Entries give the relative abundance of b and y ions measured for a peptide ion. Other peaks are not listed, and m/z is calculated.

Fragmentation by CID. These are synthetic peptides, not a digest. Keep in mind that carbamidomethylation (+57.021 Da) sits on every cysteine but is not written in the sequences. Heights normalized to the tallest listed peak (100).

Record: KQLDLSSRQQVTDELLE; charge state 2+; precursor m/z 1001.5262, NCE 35
• 370.245 = 1% b3
• 485.272 = 5% b4
• 503.271 = 1% y4
• 598.356 = 2% b5
• 642.357 = 3% b11++
• 685.388 = 2% b6
• 692.881 = 3% b12++
• 719.346 = 2% y6
• 750.394 = 22% b13++
• 814.916 = 19% b14++
• 871.458 = 54% b15++
• 873.449 = 3% y15++
• 928.521 = 100% b8
• 937.479 = 4% y16++
• 1056.580 = 4% b9
• 1184.638 = 6% b10
• 1230.632 = 2% y10
• 1283.707 = 13% b11
• 1317.664 = 3% y11
• 1384.754 = 2% b12
• 1404.697 = 4% y12
• 1499.781 = 6% b13
• 1517.781 = 8% y13
• 1632.807 = 2% y14
• 1745.892 = 2% y15

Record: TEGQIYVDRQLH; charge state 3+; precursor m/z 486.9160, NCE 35
• 156.077 = 2% y1
• 199.113 = 1% y3++
• 231.098 = 14% b2
• 269.161 = 5% y2
• 277.164 = 1% y4++
• 384.212 = 2% y6++
• 397.219 = 1% y3
• 416.178 = 3% b4
• 465.743 = 10% y7++
• 522.285 = 9% y8++
• 529.262 = 1% b5
• 553.320 = 2% y4
• 586.315 = 11% y9++
• 614.825 = 100% y10++
• 652.336 = 2% b11++
• 679.347 = 13% y11++

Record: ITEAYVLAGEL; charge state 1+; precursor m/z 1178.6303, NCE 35
• 502.287 = 2% y5
• 578.282 = 2% b5
• 601.356 = 2% y6
• 677.350 = 15% b6
• 764.419 = 2% y7
• 790.435 = 18% b7
• 835.456 = 2% y8
• 861.472 = 48% b8
• 918.493 = 24% b9
• 1047.536 = 100% b10
• 1065.546 = 1% y10

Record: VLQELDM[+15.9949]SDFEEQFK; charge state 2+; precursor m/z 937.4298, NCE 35
• 294.181 = 10% y2
• 341.218 = 6% b3
• 422.240 = 10% y3
• 470.261 = 14% b4
• 471.714 = 3% y7++
• 551.282 = 30% y4
• 583.345 = 16% b5
• 646.261 = 1% y10++
• 680.325 = 32% y5
• 698.372 = 14% b6
• 702.803 = 2% y11++
• 767.324 = 2% y12++
• 827.393 = 30% y6
• 831.354 = 48% y13++
• 845.407 = 21% b7
• 887.896 = 11% y14++
• 942.420 = 4% y7
• 1029.452 = 50% y8
• 1047.466 = 15% b9
• 1176.488 = 37% y9
• 1194.535 = 18% b10
• 1291.515 = 100% y10
• 1323.577 = 23% b11
• 1404.599 = 30% y11
• 1452.620 = 15% b12
• 1533.641 = 29% y12
• 1580.678 = 13% b13
• 1661.700 = 1% y13
• 1727.747 = 12% b14

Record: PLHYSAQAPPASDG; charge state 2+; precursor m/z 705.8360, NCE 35
• 278.098 = 1% y3
• 446.188 = 10% y5
• 483.246 = 3% b9++
• 511.266 = 4% b4
• 531.772 = 6% b10++
• 543.241 = 100% y6
• 567.291 = 17% b11++
• 598.298 = 3% b5
• 600.768 = 12% y12++
• 610.807 = 19% b12++
• 614.278 = 15% y7
• 657.310 = 6% y13++
• 668.320 = 13% b13++
• 669.336 = 12% b6
• 742.337 = 2% y8
• 797.394 = 15% b7
• 813.374 = 2% y9
• 868.431 = 95% b8
• 900.406 = 2% y10
• 965.484 = 8% b9
• 1063.469 = 2% y11
• 1133.574 = 5% b11

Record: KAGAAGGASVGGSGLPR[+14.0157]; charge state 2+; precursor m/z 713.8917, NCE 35
• 257.161 = 4% b3
• 286.187 = 14% y2
• 328.198 = 11% b4
• 399.271 = 16% y3
• 414.222 = 2% b11++
• 422.238 = 1% y9++
• 442.733 = 2% b12++
• 456.293 = 22% y4
• 457.756 = 2% y10++
• 486.249 = 1% b13++
• 513.278 = 11% b7
• 514.760 = 4% b14++
• 543.325 = 8% y5
• 550.296 = 4% y13++
• 571.302 = 4% b15++
• 584.315 = 26% b8
• 585.815 = 7% y14++
• 600.346 = 23% y6
• 614.326 = 8% y15++
• 619.828 = 9% b16++
• 649.844 = 14% y16++
• 657.368 = 91% y7
• 671.347 = 17% b9
• 756.436 = 27% y8
• 770.416 = 24% b10
• 827.437 = 4% b11
• 843.468 = 71% y9
• 884.458 = 3% b12
• 914.505 = 21% y10
• 971.527 = 45% y11
• 1028.548 = 100% y12
• 1099.585 = 48% y13
• 1141.596 = 29% b15
• 1170.623 = 8% y14
• 1227.644 = 20% y15
• 1238.649 = 5% b16
• 1298.681 = 22% y16

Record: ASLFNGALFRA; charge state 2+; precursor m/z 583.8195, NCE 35
• 246.156 = 13% y2
• 272.160 = 4% b3
• 289.176 = 1% y5++
• 317.687 = 3% y6++
• 374.709 = 4% y7++
• 393.224 = 25% y3
• 419.229 = 10% b4
• 448.243 = 4% y8++
• 504.785 = 41% y9++
• 506.309 = 41% y4
• 533.272 = 36% b5
• 539.296 = 100% b10++
• 548.301 = 16% y10++
• 577.346 = 9% y5
• 634.367 = 31% y6
• 661.330 = 8% b7
• 748.410 = 35% y7
• 774.414 = 10% b8
• 895.478 = 26% y8
• 921.483 = 9% b9
• 1008.562 = 4% y9

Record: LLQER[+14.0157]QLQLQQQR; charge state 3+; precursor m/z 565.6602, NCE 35
• 227.175 = 9% b2
• 303.178 = 4% y2
• 336.693 = 4% y5++
• 355.234 = 3% b3
• 391.730 = 7% b6++
• 400.722 = 2% y6++
• 431.236 = 13% y3
• 448.272 = 10% b7++
• 457.264 = 5% y7++
• 484.277 = 14% b4
• 512.301 = 24% b8++
• 559.295 = 18% y4
• 606.352 = 6% y9++
• 632.872 = 12% b10++
• 654.393 = 2% b5
• 670.873 = 21% y10++
• 672.379 = 23% y5
• 696.902 = 6% b11++
• 734.903 = 100% y11++
• 760.931 = 5% b12++
• 782.452 = 5% b6
• 791.445 = 4% y12++
• 800.437 = 11% y6
• 895.536 = 4% b7
• 913.521 = 1% y7
• 1023.595 = 3% b8
• 1136.679 = 1% b9

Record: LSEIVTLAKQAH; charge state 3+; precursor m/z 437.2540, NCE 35
• 156.077 = 1% y1
• 201.123 = 9% b2
• 330.166 = 2% b3
• 334.198 = 2% y6++
• 384.722 = 5% y7++
• 490.798 = 20% y9++
• 555.319 = 100% y10++
• 598.835 = 72% y11++
• 667.389 = 1% y6

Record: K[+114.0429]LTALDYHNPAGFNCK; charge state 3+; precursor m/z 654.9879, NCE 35
• 307.143 = 4% y2
• 313.142 = 1% y5++
• 321.203 = 2% b5++
• 356.229 = 24% b2
• 397.187 = 7% y7++
• 421.186 = 6% y3
• 454.208 = 3% y8++
• 457.277 = 12% b3
• 460.248 = 3% b7++
• 522.738 = 13% y9++
• 528.314 = 25% b4
• 568.255 = 8% y4
• 585.799 = 59% b9++
• 604.269 = 100% y10++
• 625.276 = 20% y5
• 634.325 = 11% b10++
• 641.398 = 11% b5
• 661.783 = 2% y11++
• 669.844 = 8% b11++
• 696.313 = 6% y6
• 698.354 = 4% b12++
• 718.325 = 18% y12++
• 753.843 = 32% y13++
• 756.425 = 57% b6
• 771.889 = 12% b13++
• 793.366 = 81% y7
• 804.367 = 88% y14++
• 828.910 = 3% b14++
• 860.909 = 19% y15++
• 907.409 = 29% y8
• 908.925 = 17% b15++
• 919.488 = 8% b7
• 1044.468 = 4% y9
• 1056.547 = 2% b8
• 1170.590 = 1% b9
• 1207.531 = 1% y10

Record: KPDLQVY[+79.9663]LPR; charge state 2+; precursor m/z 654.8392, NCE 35
• 226.155 = 31% b2
• 272.172 = 16% y2
• 341.182 = 17% b3
• 385.256 = 9% y3
• 428.210 = 2% y6++
• 454.266 = 23% b4
• 484.752 = 2% y7++
• 542.265 = 2% y8++
• 567.783 = 2% b9++
• 582.325 = 18% b5
• 590.792 = 58% y9++
• 628.285 = 39% y4
• 681.393 = 15% b6
• 727.354 = 41% y5
• 855.412 = 5% y6
• 924.423 = 8% b7
• 968.497 = 91% y7
• 1037.507 = 18% b8
• 1083.523 = 100% y8
• 1134.559 = 8% b9
• 1180.576 = 25% y9

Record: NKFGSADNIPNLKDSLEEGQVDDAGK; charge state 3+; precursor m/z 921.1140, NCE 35
• 275.171 = 2% y3
• 390.198 = 26% y4
• 417.691 = 2% b8++
• 447.235 = 3% b4
• 505.225 = 12% y5
• 522.759 = 1% b10++
• 524.233 = 1% y10++
• 534.267 = 3% b5
• 580.775 = 1% y11++
• 604.294 = 8% y6
• 605.304 = 7% b6
• 681.805 = 2% y13++
• 700.370 = 2% b13++
• 720.331 = 14% b7
• 732.352 = 2% y7
• 745.852 = 10% y14++
• 757.884 = 10% b14++
• 789.374 = 35% y8
• 801.400 = 2% b15++
• 802.394 = 9% y15++
• 834.374 = 7% b8
• 857.942 = 13% b16++
• 859.416 = 2% y16++
• 907.942 = 59% y17++
• 947.458 = 37% b9
• 964.484 = 6% y18++
• 986.984 = 11% b18++
• 1015.495 = 5% b19++
• 1021.505 = 22% y19++
• 1044.511 = 5% b10
• 1047.459 = 17% y10
• 1079.019 = 13% y20++
• 1079.524 = 6% b20++
• 1114.537 = 8% y21++
• 1158.554 = 13% b11
• 1160.543 = 9% y11
• 1186.572 = 55% b22++
• 1244.085 = 12% b23++
• 1247.575 = 18% y12
• 1260.098 = 100% y24++
• 1271.638 = 5% b12
• 1279.604 = 6% b24++
• 1308.115 = 5% b25++
• 1362.602 = 13% y13
• 1399.733 = 2% b13
• 1490.697 = 3% y14
• 1514.760 = 1% b14
• 1814.877 = 6% y17